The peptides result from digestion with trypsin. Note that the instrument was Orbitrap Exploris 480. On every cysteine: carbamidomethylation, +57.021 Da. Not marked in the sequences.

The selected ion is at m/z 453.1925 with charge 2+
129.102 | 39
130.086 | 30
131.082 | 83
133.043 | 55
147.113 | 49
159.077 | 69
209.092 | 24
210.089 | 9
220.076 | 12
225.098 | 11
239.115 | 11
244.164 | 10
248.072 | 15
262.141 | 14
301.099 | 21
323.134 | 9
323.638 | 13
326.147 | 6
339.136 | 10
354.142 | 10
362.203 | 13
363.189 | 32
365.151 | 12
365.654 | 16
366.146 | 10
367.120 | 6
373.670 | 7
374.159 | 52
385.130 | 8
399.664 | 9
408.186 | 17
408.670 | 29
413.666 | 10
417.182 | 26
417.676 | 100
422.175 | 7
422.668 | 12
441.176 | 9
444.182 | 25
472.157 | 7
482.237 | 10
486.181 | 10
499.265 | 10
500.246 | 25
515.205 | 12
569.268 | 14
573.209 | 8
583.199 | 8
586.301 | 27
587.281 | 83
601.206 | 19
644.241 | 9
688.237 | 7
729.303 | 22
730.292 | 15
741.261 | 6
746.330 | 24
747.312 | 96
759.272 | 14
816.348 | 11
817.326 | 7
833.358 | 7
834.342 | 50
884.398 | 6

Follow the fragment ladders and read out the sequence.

With m/z 453.1925 and charge 2+, the precursor has a neutral mass of 904.370 Da.

y ladder as read from the C-terminus, with water plus a proton (19.018) as the base:
y1 147.113: +128.095 = K
y2 262.141: +115.028 = tentatively D
y3 363.189: +101.048 = T
y4 500.246: +137.057 = H
y5 587.281: +87.035 = S
y6 747.312: +160.031 = C(+57.02)
y7 834.342: +87.030 = S
Taking the last y ion from MH+ leaves 71.04 = A

b series | from N-terminus | start H+ (1.007):
b2 159.077: +158.070 = a mass that would fit A + S, or G + T
b(n) 644.241: +485.164 = a gap, not read here
b(n) 759.272: +115.031 = tentatively D
Going from the last b ion to the whole peptide (MH+ minus water): 128.10 = K

What the steps support is ASCSHT{115.031}K; they leave the rest open.

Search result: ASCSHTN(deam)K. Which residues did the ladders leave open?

N(deam) accounts for the 115.031 gap (calc. 115.027).
Total: 904.371 Da calculated, 904.370 Da from the precursor.

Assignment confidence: 99%
Annotation: {"129.102": "y1-18", "130.086": "y1-17", "131.082": "a2", "133.043": "Imm-C(cam)", "147.113": "y1", "159.077": "b2", "220.076": "internal-SC-28", "225.098": "internal-SH", "239.115": "internal-HT", "248.072": "internal-SC", "262.141": "y2", "301.099": "b3-18", "326.147": "internal-SHT", "354.142": "internal-HTN(deam)", "363.189": "y3", "365.151": "y6-18^2", "367.120": "internal-CSH-18", "374.159": "y6^2", "385.130": "internal-CSH", "408.670": "y7-18^2", "417.676": "y7^2", "441.176": "internal-SHTN(deam)", "444.182": "precursor-18^2", "482.237": "y4-18", "486.181": "internal-CSHT", "500.246": "y4", "569.268": "y5-18", "587.281": "y5", "644.241": "b6", "729.303": "y6-18", "730.292": "y6-17", "741.261": "b7-18", "747.312": "y6", "759.272": "b7", "817.326": "y7-17", "834.342": "y7"}